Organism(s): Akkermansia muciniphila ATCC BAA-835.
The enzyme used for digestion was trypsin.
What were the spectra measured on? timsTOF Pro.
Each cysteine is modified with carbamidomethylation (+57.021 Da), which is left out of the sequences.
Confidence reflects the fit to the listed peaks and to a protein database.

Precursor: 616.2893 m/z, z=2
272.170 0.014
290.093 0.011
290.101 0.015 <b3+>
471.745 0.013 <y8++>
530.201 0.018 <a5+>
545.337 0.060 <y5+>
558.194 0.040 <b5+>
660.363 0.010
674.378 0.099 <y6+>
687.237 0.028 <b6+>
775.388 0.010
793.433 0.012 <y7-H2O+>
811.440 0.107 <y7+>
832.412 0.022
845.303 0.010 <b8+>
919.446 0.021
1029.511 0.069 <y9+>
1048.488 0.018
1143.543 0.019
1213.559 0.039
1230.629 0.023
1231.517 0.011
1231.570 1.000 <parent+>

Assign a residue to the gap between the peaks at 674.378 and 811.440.
The spacing of 137.062 matches histidine (H), whose residue mass is 137.059.

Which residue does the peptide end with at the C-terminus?
Arginine, symbol R.

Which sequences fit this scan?
SDSMHEGTVLR
ID confidence: 99%

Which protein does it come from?
Biotin/lipoyl attachment domain-containing protein (Amuc_0947, B2UQP4), residues 11 to 21.

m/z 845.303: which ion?
For m/z 845.303, the assignment is b8+: the first 8 residues (SDSMHEGT), charge 1+.

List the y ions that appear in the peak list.
y5, y6, y7, y8 and y9.